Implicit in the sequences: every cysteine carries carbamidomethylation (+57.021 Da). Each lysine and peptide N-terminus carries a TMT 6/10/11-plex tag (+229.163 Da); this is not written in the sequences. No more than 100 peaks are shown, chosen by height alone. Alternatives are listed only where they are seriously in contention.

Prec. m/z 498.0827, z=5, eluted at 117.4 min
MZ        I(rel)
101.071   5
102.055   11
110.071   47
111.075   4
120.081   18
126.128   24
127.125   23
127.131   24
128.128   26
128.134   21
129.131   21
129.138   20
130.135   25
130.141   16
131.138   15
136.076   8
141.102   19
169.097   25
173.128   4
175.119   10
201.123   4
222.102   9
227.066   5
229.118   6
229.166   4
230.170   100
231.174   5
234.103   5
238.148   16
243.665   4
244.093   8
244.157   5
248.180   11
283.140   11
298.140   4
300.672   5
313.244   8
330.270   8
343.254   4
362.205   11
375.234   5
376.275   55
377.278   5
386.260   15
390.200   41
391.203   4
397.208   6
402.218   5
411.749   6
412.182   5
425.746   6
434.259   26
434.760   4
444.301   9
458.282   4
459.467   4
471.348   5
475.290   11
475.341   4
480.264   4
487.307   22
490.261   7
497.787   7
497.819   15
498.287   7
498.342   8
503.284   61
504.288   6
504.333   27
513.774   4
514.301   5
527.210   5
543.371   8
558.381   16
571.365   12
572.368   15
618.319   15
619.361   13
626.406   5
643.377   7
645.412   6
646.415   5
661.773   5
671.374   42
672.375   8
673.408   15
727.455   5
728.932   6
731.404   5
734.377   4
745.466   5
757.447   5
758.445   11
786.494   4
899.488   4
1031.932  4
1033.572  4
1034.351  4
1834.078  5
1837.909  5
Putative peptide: CIPALDSLKPANEDQK
Match confidence: very high, 99%
Modified residues: only the fixed ones
Molecular formula: C100[13C]12H187N24[15N]3O33S
Calculated monoisotopic mass: 2485.3819 Da
Mass error: -1.9 ppm
Intensity explained: 58%
Measured neutral mass: 2485.377 Da
Order not fixed by the main ion series: P3-A4, L5-D6, S7-K9, P10-E13
Explained peaks: 230.170 tag ion | 503.284 b(2) | 376.275 y(1) | 671.374 b(4) | 390.200 b(1) | 504.333 y(2) | 128.128 reporter | 130.135 reporter | 127.131 reporter | 126.128 reporter | 127.125 reporter | 487.307 y(2)-NH3 | 128.134 reporter | 129.131 reporter | 129.138 reporter | 130.141 reporter | 558.381 internal SLK | 673.408 internal DSLK | 131.138 reporter | 619.361 y(3) | 283.140 internal PAN | 102.055 imm(E) | 362.205 a(1) | 475.290 a(2) | 672.375 b(4) 13C | 643.377 a(4) | 728.932 b(9)^2+ | 504.288 b(2) 13C | 397.208 internal PALD | 527.210 internal PANED | 231.174 tag ion 13C | 101.071 imm(Q) | 412.182 internal PANE | 377.278 y(1) 13C | 244.157 y(2)-NH3^2+ | 899.488 b(6) | 391.203 b(1) 13C

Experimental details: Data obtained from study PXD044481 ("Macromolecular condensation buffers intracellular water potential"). Sample: Mus musculus. Conditions of this sample: material: primary lung fibroblasts; tmt channels: control, hypoosmotic, hyperosmotic, low temperature, high temperature (duplicates) mixed in one run. The proteins had been digested by trypsin. Recorded with HCD fragmentation (instrument: Q Exactive).